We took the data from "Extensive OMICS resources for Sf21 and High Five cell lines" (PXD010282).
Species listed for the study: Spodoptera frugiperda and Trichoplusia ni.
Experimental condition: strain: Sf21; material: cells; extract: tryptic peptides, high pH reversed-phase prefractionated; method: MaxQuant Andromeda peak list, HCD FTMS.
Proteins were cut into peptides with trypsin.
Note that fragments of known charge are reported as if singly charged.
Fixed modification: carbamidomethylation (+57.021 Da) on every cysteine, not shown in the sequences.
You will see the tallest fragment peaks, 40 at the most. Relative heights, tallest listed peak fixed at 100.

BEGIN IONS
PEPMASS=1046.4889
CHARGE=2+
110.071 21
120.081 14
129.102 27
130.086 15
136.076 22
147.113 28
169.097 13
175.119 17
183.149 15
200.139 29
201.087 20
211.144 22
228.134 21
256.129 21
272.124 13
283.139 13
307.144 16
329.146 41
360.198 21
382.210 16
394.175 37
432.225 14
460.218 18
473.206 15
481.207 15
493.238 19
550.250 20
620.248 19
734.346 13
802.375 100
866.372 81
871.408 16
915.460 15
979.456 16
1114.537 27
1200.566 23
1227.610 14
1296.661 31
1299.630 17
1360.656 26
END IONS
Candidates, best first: {"VDNLSEAVSEIHAM(ox)VSCSK": "toss-up, 55%"}
Measured neutral mass: 2090.963 Da
Fragment assignments:
329.15 → b3
394.18 → y3
147.11 → y1
129.10 → y1-H2O
1200.57 → y11-CH4SO
110.07 → imm H
1299.63 → y12-CH4SO
871.41 → y8-CH4SO
481.21 → y4
130.09 → y1-NH3
734.35 → y7-CH4SO